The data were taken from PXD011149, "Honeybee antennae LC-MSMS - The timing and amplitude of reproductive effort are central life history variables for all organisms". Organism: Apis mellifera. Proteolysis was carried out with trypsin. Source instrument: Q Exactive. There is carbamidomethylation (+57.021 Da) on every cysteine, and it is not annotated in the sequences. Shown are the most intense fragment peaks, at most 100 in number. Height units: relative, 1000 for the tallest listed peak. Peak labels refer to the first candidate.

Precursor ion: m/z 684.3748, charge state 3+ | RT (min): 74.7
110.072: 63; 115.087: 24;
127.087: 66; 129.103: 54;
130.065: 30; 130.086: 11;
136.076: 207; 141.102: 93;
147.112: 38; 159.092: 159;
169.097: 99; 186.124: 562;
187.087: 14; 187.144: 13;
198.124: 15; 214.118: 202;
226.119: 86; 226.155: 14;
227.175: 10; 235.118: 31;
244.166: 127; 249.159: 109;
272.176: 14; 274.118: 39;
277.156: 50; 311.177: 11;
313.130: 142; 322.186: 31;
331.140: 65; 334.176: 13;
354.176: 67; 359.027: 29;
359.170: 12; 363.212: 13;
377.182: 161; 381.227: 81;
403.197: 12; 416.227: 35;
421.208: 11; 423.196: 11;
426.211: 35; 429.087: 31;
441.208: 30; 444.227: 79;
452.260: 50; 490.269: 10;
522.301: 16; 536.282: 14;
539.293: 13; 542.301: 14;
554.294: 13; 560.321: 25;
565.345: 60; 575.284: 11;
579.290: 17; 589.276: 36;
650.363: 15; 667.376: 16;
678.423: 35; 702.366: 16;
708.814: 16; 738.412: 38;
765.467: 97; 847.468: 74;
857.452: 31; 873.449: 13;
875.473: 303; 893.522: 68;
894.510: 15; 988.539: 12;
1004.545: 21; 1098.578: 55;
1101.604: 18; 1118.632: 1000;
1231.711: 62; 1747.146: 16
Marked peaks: y1 147.112; y2 244.166; y3 381.227; y4 452.260; y5 565.345; y6 678.423; y7 765.467; y8 893.522; y10 1118.632; y11 1231.711; b2 214.118; b3 377.182; b4 490.269; y1-H2O 129.103; y1-NH3 130.086; y2-H2O 226.155; y3-H2O 363.212; y9-NH3 1004.545; y10-NH3 1101.604; b3-H2O 359.170; a2 186.124; int PQ-CO 198.124; int PQ 226.119; int IL 227.175; int HP 235.118; int YI-CO 249.159; int SW 274.118; int YI 277.156; int GSW-H2O 313.130; int LAH 322.186; int GSW 331.140; int YIG 334.176; int PQQ 354.176; int YIGS 421.208; int PQQS 441.208; int IGSW 444.227; int PQQSI 554.294; int PQQSIL 667.376; imm(H) 110.072; imm(Y) 136.076; imm(W) 159.092
Call: NVYIGSWLPQQSILAHPK (99%)
Calculated mass: 2050.1000 Da | Precursor mass error: +1.3 ppm | Intensity explained: 76% | Backbone bonds with an ion: 13 of 17 | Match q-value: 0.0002 | Taxon: Apis mellifera | Order taken from the database: N1-V2, G5-W7, P9-Q10